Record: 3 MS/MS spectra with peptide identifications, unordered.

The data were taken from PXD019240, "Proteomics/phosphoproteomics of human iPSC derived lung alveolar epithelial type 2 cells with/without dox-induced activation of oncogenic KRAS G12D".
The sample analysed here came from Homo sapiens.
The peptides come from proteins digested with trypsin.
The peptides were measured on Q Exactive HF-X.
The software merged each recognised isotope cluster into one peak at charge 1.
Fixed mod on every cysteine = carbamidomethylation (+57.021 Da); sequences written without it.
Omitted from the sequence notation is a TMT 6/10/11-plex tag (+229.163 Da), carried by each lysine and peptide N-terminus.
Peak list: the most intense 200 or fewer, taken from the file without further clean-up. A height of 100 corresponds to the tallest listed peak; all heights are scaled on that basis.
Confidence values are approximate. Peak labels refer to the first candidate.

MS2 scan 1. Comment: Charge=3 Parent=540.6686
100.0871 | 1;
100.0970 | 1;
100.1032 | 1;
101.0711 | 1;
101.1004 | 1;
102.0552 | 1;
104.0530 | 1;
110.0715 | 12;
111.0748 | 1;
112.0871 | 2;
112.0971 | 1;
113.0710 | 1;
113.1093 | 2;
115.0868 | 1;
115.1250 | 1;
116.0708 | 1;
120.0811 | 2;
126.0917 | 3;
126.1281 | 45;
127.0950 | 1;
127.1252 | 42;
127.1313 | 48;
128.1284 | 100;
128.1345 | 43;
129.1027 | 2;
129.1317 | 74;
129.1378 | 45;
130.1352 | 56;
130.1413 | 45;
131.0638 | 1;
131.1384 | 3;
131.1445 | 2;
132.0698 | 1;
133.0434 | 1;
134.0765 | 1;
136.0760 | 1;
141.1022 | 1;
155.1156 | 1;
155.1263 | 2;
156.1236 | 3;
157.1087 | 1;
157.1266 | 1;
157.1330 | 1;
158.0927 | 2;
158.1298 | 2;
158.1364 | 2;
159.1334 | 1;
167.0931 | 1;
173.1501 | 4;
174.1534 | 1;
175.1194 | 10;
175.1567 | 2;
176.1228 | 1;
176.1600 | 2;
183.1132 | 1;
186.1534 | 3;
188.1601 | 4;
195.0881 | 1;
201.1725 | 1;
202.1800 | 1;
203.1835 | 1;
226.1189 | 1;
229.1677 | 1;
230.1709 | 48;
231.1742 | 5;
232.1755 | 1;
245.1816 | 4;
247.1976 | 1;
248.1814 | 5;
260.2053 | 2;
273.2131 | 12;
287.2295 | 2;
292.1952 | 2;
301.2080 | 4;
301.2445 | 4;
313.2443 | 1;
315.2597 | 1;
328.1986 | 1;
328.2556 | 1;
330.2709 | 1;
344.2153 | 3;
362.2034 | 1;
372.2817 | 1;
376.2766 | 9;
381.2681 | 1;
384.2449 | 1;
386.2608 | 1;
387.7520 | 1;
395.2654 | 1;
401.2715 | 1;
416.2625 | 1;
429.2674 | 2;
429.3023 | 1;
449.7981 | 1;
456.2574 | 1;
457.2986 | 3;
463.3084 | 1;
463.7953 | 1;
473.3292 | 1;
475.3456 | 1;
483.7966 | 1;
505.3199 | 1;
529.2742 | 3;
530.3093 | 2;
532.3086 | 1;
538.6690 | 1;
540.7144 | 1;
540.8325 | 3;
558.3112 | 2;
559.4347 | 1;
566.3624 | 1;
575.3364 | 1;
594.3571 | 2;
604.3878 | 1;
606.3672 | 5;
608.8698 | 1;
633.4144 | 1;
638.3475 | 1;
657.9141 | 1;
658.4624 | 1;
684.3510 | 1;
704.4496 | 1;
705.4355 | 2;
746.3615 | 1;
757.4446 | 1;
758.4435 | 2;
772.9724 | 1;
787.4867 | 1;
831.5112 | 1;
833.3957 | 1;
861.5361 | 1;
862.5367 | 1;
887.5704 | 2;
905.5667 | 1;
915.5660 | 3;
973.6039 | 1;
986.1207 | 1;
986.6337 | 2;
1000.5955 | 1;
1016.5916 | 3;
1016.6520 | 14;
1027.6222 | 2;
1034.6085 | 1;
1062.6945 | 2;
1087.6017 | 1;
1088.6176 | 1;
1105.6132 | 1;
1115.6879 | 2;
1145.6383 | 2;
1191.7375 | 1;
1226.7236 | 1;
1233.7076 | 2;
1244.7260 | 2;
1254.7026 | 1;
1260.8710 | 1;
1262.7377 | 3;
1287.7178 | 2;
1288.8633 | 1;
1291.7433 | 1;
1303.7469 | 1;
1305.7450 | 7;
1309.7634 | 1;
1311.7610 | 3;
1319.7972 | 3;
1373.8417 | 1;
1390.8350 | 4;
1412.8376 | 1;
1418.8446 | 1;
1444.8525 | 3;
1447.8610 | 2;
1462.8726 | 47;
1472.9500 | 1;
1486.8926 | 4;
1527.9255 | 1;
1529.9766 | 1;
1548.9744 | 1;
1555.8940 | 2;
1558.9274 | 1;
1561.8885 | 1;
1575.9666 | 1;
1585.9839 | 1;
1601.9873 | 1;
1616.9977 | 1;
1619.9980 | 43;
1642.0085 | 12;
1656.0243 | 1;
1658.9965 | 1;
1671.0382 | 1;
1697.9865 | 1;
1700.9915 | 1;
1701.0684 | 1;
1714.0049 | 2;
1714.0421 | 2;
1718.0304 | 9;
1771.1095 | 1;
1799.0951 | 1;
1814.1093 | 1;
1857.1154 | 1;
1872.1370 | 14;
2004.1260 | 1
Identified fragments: y1 +K at 376.2766, y2 +E at 505.3199, y3 +T at 606.3672, y4 +V at 705.4355, y5 +K at 1062.6945, y6 +E at 1191.7375, y7 +Q at 1319.7972, b1 +A at 301.2080, b2 +Q at 429.2674, b3 +E at 558.3112, b4 +K at 915.5660, b6 +VT at 1115.6879, b7 +E at 1244.7260, y4-H2O++ at 344.2153, b7-H2O at 1226.7236, a1 at 273.2131, a2 at 401.2715, a3 at 530.3093, a4 at 887.5704, p at 1619.9980, immonium Q at 101.0711, immonium E at 102.0552, intact tag at 230.1709, reporter ion at 126.1281, reporter ion at 127.1252, reporter ion at 127.1313, reporter ion at 128.1284, reporter ion at 128.1345, reporter ion at 129.1317, reporter ion at 129.1378, reporter ion at 130.1352, reporter ion at 130.1413, reporter ion at 131.1384, reporter ion at 131.1445, intact tag 13C at 231.1742, intact tag 13C2 at 232.1755
Matches:
* AQEKVTEK (90%)

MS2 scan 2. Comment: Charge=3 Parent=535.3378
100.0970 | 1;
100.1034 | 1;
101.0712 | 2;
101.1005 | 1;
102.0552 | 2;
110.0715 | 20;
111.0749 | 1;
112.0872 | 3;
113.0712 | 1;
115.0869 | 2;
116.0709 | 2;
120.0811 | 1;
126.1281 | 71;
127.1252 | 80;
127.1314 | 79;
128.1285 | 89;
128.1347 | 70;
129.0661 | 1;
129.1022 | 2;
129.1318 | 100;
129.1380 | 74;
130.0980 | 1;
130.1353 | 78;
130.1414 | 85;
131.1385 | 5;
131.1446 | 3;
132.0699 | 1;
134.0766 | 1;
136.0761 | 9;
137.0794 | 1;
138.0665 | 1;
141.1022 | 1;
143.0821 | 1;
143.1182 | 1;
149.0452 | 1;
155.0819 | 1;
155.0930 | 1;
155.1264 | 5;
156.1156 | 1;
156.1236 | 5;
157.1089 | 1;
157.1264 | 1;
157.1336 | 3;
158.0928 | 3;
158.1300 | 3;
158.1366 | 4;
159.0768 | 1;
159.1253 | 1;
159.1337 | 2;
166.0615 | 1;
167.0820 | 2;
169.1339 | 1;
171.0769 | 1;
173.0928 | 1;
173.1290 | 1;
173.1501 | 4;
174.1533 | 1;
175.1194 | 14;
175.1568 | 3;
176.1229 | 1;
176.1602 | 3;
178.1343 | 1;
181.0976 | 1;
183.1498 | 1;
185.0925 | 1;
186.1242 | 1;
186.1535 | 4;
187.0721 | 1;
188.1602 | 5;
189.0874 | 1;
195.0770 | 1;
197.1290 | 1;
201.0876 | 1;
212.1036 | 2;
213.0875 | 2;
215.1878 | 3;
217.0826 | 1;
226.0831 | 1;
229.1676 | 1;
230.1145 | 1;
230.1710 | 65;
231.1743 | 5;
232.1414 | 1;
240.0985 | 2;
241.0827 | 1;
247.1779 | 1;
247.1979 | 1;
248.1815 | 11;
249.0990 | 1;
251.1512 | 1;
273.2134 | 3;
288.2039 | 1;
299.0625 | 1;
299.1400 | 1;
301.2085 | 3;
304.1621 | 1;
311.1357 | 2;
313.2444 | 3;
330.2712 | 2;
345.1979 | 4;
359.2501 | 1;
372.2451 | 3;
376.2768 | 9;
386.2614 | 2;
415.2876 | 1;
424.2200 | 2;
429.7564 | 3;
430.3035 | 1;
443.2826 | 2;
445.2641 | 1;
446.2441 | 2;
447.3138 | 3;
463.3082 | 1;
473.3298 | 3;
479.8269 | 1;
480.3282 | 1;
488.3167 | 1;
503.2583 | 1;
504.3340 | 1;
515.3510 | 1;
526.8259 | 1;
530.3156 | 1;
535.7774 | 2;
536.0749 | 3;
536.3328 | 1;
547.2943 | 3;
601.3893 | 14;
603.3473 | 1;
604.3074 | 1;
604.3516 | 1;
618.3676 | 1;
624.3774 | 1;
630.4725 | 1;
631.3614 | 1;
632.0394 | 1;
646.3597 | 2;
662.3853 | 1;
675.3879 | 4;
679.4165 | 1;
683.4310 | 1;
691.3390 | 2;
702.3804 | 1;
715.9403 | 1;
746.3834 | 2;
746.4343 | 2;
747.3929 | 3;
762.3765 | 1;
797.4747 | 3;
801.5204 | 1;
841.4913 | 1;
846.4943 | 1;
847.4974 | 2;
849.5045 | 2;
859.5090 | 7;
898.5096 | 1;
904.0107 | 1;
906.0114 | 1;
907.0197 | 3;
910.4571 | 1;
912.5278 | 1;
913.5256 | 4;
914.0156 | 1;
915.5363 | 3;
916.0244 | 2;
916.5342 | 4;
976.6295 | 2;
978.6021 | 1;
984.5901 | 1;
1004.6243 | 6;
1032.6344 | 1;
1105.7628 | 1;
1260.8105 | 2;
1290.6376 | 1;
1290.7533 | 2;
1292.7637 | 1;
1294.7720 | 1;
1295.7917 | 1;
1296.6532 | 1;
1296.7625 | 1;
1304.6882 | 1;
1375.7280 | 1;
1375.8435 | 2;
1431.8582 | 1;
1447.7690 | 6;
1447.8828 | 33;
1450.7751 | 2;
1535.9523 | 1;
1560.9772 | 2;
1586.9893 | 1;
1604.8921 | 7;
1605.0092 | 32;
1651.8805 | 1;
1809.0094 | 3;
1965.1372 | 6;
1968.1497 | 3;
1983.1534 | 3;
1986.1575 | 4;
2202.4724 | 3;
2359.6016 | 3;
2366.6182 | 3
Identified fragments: y1 +K at 376.2768, y2 +A at 447.3138, y3 +G at 504.3340, y4 +P at 601.3893, y5++ +K at 479.8269, b1 +D at 345.1979, b2 +T at 446.2441, b3 +T at 547.2943, b4 +V at 646.3597, y1-NH3 at 359.2501, a4 at 618.3676, intact tag at 230.1710, reporter ion at 126.1281, reporter ion at 127.1252, reporter ion at 127.1314, reporter ion at 128.1285, reporter ion at 128.1347, reporter ion at 129.1318, reporter ion at 129.1380, reporter ion at 130.1353, reporter ion at 130.1414, reporter ion at 131.1385, reporter ion at 131.1446, intact tag 13C at 231.1743, y5++ 13C at 480.3282
Matches:
* DTTVKPGAK (90%)

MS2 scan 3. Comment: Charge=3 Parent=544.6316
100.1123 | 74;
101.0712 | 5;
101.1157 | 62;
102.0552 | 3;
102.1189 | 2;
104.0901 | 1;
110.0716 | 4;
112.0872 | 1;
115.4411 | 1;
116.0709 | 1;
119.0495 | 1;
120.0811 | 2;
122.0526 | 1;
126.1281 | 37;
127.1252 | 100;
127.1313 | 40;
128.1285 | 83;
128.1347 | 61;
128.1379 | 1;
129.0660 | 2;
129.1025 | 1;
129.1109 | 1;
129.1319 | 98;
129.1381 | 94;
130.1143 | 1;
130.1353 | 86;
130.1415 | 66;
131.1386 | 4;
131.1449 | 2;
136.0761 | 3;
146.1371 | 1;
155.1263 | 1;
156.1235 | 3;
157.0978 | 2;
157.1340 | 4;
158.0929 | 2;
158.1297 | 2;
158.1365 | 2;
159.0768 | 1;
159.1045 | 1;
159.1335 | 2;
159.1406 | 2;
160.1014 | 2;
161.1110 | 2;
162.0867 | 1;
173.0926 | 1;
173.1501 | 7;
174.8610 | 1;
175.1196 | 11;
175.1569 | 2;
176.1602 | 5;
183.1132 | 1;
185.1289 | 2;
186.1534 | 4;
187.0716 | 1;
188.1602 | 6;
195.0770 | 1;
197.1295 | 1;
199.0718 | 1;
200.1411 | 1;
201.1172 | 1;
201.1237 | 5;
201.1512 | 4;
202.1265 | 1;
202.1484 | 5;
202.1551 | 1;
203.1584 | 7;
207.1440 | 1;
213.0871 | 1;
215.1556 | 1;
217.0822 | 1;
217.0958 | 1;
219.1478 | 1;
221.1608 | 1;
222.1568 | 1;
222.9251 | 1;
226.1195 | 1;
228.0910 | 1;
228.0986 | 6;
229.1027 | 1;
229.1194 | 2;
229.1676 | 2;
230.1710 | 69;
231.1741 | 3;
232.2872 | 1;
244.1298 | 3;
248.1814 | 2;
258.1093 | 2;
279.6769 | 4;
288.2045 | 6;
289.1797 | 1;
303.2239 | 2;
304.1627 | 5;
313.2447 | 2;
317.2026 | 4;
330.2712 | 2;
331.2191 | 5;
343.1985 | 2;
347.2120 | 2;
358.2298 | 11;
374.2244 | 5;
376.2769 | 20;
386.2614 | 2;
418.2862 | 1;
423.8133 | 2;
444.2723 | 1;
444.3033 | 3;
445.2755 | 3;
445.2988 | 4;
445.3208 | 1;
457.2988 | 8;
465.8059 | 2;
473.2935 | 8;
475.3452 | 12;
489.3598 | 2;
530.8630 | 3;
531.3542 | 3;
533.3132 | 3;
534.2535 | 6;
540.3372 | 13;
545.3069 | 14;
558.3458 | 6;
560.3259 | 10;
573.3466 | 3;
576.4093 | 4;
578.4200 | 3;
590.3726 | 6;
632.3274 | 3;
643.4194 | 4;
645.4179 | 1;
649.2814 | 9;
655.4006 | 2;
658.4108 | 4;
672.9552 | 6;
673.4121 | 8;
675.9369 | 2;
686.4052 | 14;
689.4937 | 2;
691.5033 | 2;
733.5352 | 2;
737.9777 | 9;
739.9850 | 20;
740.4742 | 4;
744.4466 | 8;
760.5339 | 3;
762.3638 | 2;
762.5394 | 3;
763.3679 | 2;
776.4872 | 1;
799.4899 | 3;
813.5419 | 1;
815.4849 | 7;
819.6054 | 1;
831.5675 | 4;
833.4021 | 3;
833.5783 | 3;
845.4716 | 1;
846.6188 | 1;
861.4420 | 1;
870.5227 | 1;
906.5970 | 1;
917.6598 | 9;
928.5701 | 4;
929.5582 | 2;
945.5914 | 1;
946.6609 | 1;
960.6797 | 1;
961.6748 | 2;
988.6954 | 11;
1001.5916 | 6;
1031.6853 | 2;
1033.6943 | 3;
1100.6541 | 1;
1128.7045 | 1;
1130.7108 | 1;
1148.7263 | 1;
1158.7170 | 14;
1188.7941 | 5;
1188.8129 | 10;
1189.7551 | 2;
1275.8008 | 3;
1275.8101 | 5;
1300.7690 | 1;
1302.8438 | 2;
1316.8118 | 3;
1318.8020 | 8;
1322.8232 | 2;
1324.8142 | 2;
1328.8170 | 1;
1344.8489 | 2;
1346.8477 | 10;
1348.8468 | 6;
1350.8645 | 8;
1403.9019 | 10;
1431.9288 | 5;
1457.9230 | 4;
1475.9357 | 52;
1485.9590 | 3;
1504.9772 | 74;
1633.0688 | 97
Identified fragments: y1 +R at 175.1196, y2 +E at 304.1627, y4 +TE at 534.2535, y5 +D at 649.2814, y6 +I at 762.3638, y7 +A at 833.4021, b1 +Q at 358.2298, b2 +V at 457.2988, b3 +T at 558.3458, b4 +Q at 686.4052, b5 +L at 799.4899, b6 +A at 870.5227, y1-NH3 at 158.0929, b3-H2O at 540.3372, a4 at 658.4108, immonium Q at 101.0712, immonium E at 102.0552, immonium R-NH3 at 112.0872, intact tag at 230.1710, reporter ion at 126.1281, reporter ion at 127.1252, reporter ion at 127.1313, reporter ion at 128.1285, reporter ion at 128.1347, reporter ion at 128.1379, reporter ion at 129.1319, reporter ion at 129.1381, reporter ion at 130.1353, reporter ion at 130.1415, reporter ion at 131.1386, reporter ion at 131.1449, intact tag 13C at 231.1741
Matches:
* QVTQLAIDTEER (90%)